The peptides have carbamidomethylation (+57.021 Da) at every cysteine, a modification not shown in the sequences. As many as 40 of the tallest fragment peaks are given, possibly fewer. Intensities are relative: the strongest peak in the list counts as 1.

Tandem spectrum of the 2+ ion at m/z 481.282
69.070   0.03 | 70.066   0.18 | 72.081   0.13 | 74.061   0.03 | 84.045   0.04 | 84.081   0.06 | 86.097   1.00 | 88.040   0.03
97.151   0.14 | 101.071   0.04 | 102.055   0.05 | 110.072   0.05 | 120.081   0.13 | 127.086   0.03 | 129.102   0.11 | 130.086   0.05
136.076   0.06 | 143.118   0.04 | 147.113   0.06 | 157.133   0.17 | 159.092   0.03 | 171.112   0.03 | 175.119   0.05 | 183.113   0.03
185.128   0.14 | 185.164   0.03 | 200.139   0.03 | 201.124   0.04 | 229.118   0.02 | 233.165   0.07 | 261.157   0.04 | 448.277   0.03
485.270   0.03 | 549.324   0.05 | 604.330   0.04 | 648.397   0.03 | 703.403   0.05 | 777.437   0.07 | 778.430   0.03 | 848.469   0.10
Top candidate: IAEVTSTLK
Confidence in the match: 0.80
Not ruled out: IAEVTTSLK, probability 0.05
Neutral mass: 960.549 Da
Labelled peaks for the first candidate: {"147.113": "y1", "448.277": "y4", "549.324": "y5", "648.397": "y6", "777.437": "y7", "848.469": "y8", "185.128": "b2", "129.102": "y1-H2O", "130.086": "y1-NH3", "157.133": "a2", "183.113": "int VT-H2O", "201.124": "int VT", "229.118": "int EV", "72.081": "imm. V", "74.061": "imm. T", "84.045": "imm. E-H2O", "84.081": "imm. K-NH3", "86.097": "imm. L/I", "102.055": "imm. E"}

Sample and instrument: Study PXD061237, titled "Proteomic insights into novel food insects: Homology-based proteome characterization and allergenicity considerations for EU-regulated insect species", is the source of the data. Sample details: material: dried whole insect powder. Proteins were digested with trypsin. Analysis was carried out on Q Exactive HF.